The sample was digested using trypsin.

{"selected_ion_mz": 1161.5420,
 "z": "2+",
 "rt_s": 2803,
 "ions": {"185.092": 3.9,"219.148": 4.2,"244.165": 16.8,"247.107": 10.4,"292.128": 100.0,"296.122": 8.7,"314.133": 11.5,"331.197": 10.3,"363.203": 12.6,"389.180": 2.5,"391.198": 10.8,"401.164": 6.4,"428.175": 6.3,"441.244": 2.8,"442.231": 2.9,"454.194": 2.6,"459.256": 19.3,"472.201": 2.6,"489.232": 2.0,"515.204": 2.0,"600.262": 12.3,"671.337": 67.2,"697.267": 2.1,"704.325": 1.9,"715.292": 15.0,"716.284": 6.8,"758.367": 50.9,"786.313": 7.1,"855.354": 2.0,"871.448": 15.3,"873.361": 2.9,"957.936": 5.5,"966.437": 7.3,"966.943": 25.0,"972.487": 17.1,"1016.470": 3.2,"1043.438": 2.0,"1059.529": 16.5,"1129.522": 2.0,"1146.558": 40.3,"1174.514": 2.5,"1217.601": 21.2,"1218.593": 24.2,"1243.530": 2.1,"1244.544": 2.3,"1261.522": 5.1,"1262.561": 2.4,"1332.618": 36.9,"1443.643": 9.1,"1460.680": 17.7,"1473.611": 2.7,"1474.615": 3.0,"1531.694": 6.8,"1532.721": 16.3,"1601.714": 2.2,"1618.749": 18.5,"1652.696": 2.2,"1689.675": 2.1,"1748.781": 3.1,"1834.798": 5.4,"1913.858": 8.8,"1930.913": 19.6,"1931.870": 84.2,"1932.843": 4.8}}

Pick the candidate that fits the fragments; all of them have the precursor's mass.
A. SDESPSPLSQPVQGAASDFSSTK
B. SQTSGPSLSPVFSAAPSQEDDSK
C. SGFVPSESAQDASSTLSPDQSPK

C

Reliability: high, 99%
Peak labels: internal PS at 185.09 | y2 at 244.17 | b3 at 292.13 | internal PSE-H2O at 296.12 | internal PSE at 314.13 | y3 at 331.20 | a4 at 363.20 | b4 at 391.20 | internal PSES at 401.16 | internal SPDQ at 428.18 | y4-H2O at 441.24 | y4-NH3 at 442.23 | y4 at 459.26 | internal PSESA at 472.20 | internal PSESAQ at 600.26 | y6 at 671.34 | b7 at 704.33 | y7 at 758.37 | y8 at 871.45 | y19-NH3^2 at 957.94 | y19^2 at 966.44 | y9 at 972.49 | y10 at 1059.53 | y11-NH3 at 1129.52 | y11 at 1146.56 | y12 at 1217.60 | y13 at 1332.62 | y14-NH3 at 1443.64 | y14 at 1460.68 | y15 at 1531.69 | y16-NH3 at 1601.71 | y16 at 1618.75 | b18 at 1748.78 | y18 at 1834.80 | y19-H2O at 1913.86 | y19 at 1931.87